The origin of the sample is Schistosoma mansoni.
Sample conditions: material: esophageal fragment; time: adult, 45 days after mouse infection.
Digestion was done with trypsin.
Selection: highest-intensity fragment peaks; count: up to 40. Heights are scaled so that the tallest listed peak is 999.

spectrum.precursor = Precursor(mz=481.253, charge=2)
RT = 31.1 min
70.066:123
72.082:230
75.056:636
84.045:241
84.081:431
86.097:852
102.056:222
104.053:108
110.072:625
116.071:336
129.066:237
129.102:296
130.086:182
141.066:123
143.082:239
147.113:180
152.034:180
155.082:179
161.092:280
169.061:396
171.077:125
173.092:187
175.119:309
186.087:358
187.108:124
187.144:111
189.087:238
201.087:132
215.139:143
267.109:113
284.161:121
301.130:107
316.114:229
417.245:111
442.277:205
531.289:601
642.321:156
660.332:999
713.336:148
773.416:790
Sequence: STLENLER
Posterior probability: 99%
Formula: C39H68N12O16; Residues the ladder does not order: S1-T2, L6-E7
Annotation:
y(1) +R	175.119
y(3) +LE	417.245
y(4) +N	531.289
y(5) +E	660.332
y(6) +L	773.416
b(2) +ST	189.087
y(5)-H2O	642.321
b(2)-H2O	171.077
b(3)-H2O	284.161
a(2)	161.092
int TL-CO	187.144
int TL	215.139
immonium E-H2O	84.045
immonium L/I	86.097
immonium E	102.056